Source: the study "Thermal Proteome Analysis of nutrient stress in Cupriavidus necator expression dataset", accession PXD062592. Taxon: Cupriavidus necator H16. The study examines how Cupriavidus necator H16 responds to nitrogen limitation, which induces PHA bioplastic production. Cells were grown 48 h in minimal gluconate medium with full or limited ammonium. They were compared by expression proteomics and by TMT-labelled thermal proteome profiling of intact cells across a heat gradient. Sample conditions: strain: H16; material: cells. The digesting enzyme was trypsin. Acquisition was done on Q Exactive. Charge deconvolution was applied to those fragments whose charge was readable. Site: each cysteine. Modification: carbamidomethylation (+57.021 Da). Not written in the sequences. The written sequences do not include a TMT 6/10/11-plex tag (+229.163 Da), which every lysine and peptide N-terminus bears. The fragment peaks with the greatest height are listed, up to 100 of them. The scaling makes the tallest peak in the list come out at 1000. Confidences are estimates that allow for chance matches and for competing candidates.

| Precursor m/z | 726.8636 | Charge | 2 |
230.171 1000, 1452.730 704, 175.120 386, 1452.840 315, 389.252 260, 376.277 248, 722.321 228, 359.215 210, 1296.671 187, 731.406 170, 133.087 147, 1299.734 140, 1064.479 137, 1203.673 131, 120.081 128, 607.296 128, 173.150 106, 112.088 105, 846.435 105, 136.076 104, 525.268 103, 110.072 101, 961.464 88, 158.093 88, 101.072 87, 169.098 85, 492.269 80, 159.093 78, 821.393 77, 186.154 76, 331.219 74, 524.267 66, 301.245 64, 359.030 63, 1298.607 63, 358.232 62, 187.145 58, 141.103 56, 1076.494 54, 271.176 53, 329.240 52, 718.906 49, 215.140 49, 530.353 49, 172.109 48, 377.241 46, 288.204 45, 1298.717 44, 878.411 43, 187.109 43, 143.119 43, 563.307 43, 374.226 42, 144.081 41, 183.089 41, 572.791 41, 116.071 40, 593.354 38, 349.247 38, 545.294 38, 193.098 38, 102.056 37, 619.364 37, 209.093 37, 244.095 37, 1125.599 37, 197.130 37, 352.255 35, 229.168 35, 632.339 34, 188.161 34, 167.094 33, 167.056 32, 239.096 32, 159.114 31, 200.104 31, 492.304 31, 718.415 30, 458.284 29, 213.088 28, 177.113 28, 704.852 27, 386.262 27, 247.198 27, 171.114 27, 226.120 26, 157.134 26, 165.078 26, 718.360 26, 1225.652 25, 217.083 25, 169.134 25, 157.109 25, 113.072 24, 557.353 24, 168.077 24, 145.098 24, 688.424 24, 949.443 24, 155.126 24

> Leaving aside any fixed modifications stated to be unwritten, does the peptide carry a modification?
No, none to report.

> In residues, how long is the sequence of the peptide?
Residues: 11.

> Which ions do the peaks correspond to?
R-NH3 immonium at 112.088 | F immonium at 120.081 | y1-H2O at 157.109 | y1-NH3 at 158.093 | y1 at 175.120 | intact tag at 230.171 | internal GAD at 244.095 | y2-NH3 at 271.176 | y2 at 288.204 | a1 at 349.247 | b1 at 377.241 | y3 at 389.252 | b2 at 492.269 | b3 at 607.296 | y6 at 632.339 | b4 at 722.321 | y7 at 731.406 | b5 at 821.393 | y8 at 846.435 | b6 at 878.411 | b7 at 949.443 | y9 at 961.464 | b8 at 1064.479 | y10 at 1076.494 | parent at 1452.730

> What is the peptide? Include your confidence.
FDDDVGADTIR
P(correct): 99%

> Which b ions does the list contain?
b1, b2, b3, b4, b5, b6, b7 and b8.

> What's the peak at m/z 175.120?
m/z 175.120 corresponds to y1, i.e. the last residue (R), charge 1+.